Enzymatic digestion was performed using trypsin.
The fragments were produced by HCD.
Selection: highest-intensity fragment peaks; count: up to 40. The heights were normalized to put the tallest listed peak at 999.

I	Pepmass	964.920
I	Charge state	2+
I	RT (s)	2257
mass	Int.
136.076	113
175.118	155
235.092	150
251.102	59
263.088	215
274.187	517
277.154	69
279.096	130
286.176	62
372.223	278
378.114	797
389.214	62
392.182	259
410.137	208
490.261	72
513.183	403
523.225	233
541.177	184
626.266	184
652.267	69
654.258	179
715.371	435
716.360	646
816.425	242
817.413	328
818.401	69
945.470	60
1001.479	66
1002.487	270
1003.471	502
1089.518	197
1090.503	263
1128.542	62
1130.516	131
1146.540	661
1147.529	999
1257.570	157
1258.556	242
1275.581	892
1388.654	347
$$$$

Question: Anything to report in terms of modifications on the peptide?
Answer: Yes. Reportable: deamidation on Q6.

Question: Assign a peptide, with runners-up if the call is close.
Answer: {"MMDYLQ[Deamidated]GSGETPQTDVR": "high", "MMDYLQGSGETPQ[Deamidated]TDVR": "very low"}
Same sequence; the site is what is uncertain.

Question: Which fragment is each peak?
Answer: 175.118 (y1), 274.187 (y2), 389.214 (y3), 490.261 (y4), 715.371 (y6), 816.425 (y7), 945.470 (y8), 1002.487 (y9), 1089.518 (y10), 1146.540 (y11), 1275.581 (y12), 1388.654 (y13), 263.088 (b2), 378.114 (b3), 541.177 (b4), 654.258 (b5), 1257.570 (y12-H2O), 1258.556 (y12-NH3), 235.092 (a2), 513.183 (a4), 626.266 (a5), 251.102 (internal DY-CO), 277.154 (internal YL), 279.096 (internal DY), 392.182 (internal DYL), 410.137 (internal MDY), 523.225 (internal MDYL), 136.076 (imm. Y)

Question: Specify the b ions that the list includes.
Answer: b2, b3, b4 and b5.